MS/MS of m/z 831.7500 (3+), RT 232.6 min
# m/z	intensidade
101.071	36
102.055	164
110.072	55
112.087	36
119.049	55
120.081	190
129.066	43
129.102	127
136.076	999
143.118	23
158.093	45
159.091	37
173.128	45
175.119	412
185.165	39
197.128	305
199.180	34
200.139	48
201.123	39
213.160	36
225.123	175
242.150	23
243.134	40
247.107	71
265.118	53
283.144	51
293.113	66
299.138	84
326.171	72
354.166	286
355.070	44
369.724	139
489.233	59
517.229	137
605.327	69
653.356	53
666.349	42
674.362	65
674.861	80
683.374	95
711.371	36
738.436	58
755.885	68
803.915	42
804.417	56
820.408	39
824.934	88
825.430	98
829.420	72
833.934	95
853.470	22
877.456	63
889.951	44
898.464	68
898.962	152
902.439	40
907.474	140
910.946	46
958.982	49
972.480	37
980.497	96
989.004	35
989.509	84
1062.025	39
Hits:
1. (-17.03)-QIEYYFSVDNLERDFFLRR [0.90]
Theoretical neutral mass: 2492.2125 Da
Error: +6.3 ppm
Share of listed intensity explained: 72%
Backbone bonds with an ion: 9 of 18
Protein's organism: Homo sapiens
Explained peaks: 101.071 imm Q, 102.055 imm E, 112.087 imm R-NH3, 120.081 imm F, 136.076 imm Y, 158.093 y1-NH3+, 175.119 y1+, 197.128 a2+, 225.123 b2+, 243.134 internal-IE, 265.118 internal-EY-CO, 293.113 internal-EY, 326.171 a3+, 354.166 b3+, 369.724 y5++, 489.233 a4+, 517.229 b4+, 674.362 y10-H2O++, 674.861 y10-NH3++, 683.374 y10++, 738.436 y5+, 824.934 y13-H2O++, 825.430 y13-NH3++, 833.934 y13++, 853.470 y6+, 898.464 y14-H2O++, 898.962 y14-NH3++, 907.474 y14++, 980.497 y15-NH3++, 989.004 y15++, 1062.025 y16-NH3++

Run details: Species: Homo sapiens. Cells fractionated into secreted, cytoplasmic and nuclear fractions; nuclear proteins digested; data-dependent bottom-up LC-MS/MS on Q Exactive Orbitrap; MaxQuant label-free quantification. Sample details: material: primary fibroblasts; treatment: untreated control; extract: nuclear protein fraction; method: LC-MS/MS Q Exactive, data-dependent, label-free. Digest: trypsin. Dissociation method: HCD.